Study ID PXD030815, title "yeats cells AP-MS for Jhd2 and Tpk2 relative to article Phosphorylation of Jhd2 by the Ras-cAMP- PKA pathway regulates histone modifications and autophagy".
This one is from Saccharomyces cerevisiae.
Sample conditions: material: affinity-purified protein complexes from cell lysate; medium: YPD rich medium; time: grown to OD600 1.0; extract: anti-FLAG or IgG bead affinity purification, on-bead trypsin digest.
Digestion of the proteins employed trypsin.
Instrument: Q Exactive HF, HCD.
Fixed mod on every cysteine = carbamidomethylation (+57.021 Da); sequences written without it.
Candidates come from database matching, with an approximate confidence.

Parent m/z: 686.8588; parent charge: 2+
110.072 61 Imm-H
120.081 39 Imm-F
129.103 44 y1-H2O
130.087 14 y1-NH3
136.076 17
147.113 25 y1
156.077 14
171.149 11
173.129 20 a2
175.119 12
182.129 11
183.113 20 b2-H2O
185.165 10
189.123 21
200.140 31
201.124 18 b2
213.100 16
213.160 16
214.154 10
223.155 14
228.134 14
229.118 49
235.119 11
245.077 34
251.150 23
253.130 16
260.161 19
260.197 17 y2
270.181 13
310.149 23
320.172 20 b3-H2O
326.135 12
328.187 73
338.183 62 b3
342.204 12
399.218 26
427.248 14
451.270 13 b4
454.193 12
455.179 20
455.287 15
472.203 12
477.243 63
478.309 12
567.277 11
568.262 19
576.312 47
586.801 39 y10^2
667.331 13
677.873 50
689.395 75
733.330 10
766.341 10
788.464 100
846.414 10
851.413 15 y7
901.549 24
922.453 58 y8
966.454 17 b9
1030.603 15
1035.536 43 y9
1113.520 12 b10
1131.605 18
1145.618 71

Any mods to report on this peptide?
Nope.

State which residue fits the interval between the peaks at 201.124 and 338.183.
The gap amounts to 137.059; the matching residue is histidine (H) at residue mass 137.059.

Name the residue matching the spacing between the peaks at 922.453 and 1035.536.
The distance between the peaks is 113.083, which fits the residue mass of leucine or isoleucine (L/I), 113.084.

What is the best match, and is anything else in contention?
SLHLAEEDAFLK
Match probability: 0.99

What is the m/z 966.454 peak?
That peak, m/z 966.454, is b9: the first 9 residues (SLHLAEEDA), charge 1+.

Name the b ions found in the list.
b2, b3, b4, b9 and b10.